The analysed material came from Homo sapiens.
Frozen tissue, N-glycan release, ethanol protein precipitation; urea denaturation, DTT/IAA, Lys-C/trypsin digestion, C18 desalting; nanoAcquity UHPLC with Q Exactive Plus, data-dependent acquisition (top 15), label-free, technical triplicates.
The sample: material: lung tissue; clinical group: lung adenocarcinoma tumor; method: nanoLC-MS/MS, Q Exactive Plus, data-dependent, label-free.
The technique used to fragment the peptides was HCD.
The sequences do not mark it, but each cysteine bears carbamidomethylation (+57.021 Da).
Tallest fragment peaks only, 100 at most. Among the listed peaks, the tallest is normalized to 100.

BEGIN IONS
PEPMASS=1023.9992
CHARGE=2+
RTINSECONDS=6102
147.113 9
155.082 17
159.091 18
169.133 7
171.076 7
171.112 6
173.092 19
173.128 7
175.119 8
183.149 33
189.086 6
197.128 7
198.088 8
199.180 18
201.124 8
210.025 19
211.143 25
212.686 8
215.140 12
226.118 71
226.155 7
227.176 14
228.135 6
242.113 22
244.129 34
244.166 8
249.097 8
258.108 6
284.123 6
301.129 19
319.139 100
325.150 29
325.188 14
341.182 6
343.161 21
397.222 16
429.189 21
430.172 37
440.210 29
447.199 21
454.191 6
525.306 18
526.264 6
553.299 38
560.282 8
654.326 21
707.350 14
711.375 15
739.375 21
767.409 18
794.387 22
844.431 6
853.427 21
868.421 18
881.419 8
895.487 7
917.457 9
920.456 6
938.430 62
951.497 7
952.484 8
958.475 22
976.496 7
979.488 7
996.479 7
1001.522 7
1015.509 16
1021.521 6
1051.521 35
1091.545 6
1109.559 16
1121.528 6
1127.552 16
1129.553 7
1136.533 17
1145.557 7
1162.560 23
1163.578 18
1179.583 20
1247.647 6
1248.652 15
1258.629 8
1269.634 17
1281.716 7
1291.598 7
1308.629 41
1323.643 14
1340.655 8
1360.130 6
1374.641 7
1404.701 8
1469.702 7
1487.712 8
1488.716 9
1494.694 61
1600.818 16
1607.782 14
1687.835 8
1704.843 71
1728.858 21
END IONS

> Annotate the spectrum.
{"319.139": "y2", "447.199": "y3", "560.282": "y4", "707.350": "y5", "794.387": "y6", "881.419": "y7", "938.430": "y8", "1051.521": "y9", "526.264": "y9(2+)", "1179.583": "y10", "1308.629": "y11", "1494.694": "y12", "1607.782": "y13", "1704.843": "y14", "343.161": "b3", "440.210": "b4", "553.299": "b5", "739.375": "b6", "868.421": "b7", "996.479": "b8", "1109.559": "b9", "1340.655": "b12", "1487.712": "b13", "1600.818": "b14", "1728.858": "b15", "301.129": "y2-18", "429.189": "y3-18", "430.172": "y3-17", "1162.560": "y10-17", "1291.598": "y11-17", "325.150": "b3-18", "1091.545": "b9-18", "1469.702": "b13-18", "525.306": "a5", "171.112": "int. IG", "183.149": "int. PI-28", "211.143": "int. PI", "226.155": "int. KP", "244.129": "int. DK", "258.108": "int. EQ", "341.182": "int. DKP", "397.222": "int. PIW", "654.326": "int. PIWEQ", "767.409": "int. PIWEQI", "159.091": "imm. W", "1488.716": "b13+i"}

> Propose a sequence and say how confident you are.
(ac)-GDKPIWEQIGSSFIQHY [firm, 99%]

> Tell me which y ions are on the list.
y2, y3, y4, y5, y6, y7, y8, y9, y10, y11, y12, y13 and y14.

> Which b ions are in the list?
b3, b4, b5, b6, b7, b8, b9, b12, b13, b14 and b15.

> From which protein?
Nuclear transport factor 2 (NUTF2, P61970), residues 2 to 18.

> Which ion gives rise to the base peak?
mz=319.139; ion=y2; description=the last 2 residues (HY), charge 1+